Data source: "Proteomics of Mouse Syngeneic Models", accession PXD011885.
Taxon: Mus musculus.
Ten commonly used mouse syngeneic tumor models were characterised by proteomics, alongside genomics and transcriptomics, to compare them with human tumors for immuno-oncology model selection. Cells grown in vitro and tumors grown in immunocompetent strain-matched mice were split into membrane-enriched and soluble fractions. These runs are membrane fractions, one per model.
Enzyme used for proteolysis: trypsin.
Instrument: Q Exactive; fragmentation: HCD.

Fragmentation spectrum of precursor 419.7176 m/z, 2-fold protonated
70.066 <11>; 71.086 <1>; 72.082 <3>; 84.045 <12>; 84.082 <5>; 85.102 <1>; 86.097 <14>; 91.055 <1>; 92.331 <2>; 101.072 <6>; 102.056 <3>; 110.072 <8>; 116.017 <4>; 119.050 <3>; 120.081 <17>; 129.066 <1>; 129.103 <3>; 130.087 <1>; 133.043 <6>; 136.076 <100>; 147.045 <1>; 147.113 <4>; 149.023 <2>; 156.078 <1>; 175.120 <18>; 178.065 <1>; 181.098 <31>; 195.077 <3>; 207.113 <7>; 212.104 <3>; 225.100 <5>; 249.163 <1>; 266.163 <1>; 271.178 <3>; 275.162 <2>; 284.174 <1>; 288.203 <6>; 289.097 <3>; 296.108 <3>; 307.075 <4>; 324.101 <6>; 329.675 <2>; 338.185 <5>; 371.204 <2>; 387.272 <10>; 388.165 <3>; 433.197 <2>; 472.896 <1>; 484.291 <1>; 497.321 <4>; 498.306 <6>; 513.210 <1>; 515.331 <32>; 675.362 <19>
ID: YC(cam)AGLVR - 90%
Mods: carbamidomethylation on C2
Calculated mass: 837.4167 Da
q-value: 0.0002
Protein: GTPase Era, mitochondrial (Eral1, Q9CZU4)
Order not shown by the fragments: A3-G4, L5-V6
Peak assignments: immonium V 72.082, immonium L/I 86.097, internal-AG-CO 101.072, internal-AG 129.066, immonium C(cam) 133.043, immonium Y 136.076, y1 175.120, internal-C(cam)AG 289.097, a2 296.108, b2 324.101, y6-NH3++ 329.675, y6++ 338.185, y3 387.272, y5-NH3 498.306, y5 515.331, y6 675.362